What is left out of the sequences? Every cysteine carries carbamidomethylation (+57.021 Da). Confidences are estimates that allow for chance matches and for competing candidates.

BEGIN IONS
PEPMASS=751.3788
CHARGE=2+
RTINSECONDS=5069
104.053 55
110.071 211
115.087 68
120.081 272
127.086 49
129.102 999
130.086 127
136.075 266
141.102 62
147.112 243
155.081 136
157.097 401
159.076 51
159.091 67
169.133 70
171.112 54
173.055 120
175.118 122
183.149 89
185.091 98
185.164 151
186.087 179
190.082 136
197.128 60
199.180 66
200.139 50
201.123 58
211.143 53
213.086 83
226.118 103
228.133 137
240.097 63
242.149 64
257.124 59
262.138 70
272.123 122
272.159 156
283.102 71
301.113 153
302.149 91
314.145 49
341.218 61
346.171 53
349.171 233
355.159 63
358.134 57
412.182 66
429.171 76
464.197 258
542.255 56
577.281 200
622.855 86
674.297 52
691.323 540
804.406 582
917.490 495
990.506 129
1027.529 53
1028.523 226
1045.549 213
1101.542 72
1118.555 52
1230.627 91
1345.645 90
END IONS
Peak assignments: 147.112 -> y1 +K; 262.138 -> y2 +D; 349.171 -> y3 +S; 464.197 -> y4 +D; 577.281 -> y5 +L; 691.323 -> y6 +N; 804.406 -> y7 +L; 917.490 -> y8 +L; 1045.549 -> y9 +Q; 1230.627 -> y11 +GQ; 1345.645 -> y12 +D; 157.097 -> b2 +GV; 272.123 -> b3 +D; 130.086 -> y1-NH3; 674.297 -> y6-NH3; 1027.529 -> y9-H2O; 1028.523 -> y9-NH3; 129.102 -> a2; 173.055 -> int DG; 186.087 -> int GQ; 200.139 -> int LN-CO; 228.133 -> int LN; 242.149 -> int QL; 257.124 -> int QQ; 301.113 -> int DGQ; 314.145 -> int GQQ; 341.218 -> int LLN; 429.171 -> int DGQQ
Peptide call: GVDGQQLLNLDSDK (0.99)
Modified residues: none
Theoretical neutral mass: 1500.7420 Da
Precursor error: +0.7 ppm
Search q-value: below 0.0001
Observed mass: 1500.743 Da
Stretches of unproven order: G1-V2, G4-Q5

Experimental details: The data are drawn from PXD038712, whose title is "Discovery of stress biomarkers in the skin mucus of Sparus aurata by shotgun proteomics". organism=Sparus aurata. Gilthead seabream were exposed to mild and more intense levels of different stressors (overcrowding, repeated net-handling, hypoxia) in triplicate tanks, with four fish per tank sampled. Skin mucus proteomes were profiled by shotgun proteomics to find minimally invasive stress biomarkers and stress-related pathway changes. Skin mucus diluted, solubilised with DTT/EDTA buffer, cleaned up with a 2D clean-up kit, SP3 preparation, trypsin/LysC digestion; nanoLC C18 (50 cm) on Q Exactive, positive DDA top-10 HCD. Experimental condition: material: skin mucus; treatment: hypoxia. Proteolytic enzyme: trypsin. Spectra from Q Exactive.